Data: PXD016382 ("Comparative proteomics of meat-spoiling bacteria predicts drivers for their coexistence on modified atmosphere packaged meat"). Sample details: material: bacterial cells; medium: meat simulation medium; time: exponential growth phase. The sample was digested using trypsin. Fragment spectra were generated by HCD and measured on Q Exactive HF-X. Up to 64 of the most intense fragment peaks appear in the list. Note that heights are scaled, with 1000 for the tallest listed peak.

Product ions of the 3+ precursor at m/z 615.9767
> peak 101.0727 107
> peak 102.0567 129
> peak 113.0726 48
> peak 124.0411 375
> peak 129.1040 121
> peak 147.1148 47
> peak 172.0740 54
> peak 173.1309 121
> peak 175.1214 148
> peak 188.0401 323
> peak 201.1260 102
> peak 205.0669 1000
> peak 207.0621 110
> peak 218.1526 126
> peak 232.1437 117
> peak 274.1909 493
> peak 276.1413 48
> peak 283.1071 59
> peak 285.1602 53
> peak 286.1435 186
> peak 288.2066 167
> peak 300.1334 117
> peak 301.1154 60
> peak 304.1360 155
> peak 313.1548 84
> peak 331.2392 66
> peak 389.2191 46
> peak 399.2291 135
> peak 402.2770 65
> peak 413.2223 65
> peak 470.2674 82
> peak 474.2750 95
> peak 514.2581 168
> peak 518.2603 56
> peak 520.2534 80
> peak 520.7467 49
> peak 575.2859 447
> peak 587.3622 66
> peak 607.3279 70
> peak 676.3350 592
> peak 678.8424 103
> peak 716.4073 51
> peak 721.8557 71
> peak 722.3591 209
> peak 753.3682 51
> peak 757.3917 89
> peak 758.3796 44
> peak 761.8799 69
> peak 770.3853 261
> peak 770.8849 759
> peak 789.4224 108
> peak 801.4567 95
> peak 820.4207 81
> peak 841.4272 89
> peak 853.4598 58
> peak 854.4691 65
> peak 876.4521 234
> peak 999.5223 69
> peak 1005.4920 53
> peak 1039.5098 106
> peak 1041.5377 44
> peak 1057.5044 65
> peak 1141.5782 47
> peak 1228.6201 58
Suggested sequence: NGQLKDNAESLTGEDVR, probability 0.99
Modifications: none
Molecular formula: C74H124N24O31
Share of listed intensity explained: 36%
Neutral mass: 1844.908 Da
Marked peaks:
* 175.1214 = y1
* 274.1909 = y2
* 389.2191 = y3
* 518.2603 = y4
* 575.2859 = y5
* 676.3350 = y6
* 789.4224 = y7
* 876.4521 = y8
* 1005.4920 = y9
* 172.0740 = b2
* 300.1334 = b3
* 413.2223 = b4
* 770.3853 = b7
* 841.4272 = b8
* 1057.5044 = b10
* 283.1071 = b3-17
* 753.3682 = b7-17
* 520.2534 = b10-18^2
* 520.7467 = b10-17^2
* 301.1154 = DNA internal
* 101.0727 = imm Q
* 102.0567 = imm E
Probable co-eluting peptide: GM(ox)VPSGASTGEHEAVELR (3+), giving b2 205.0669, y2 288.2066, b3 304.1360, y5 587.3622, y6 716.4073, y7 853.4598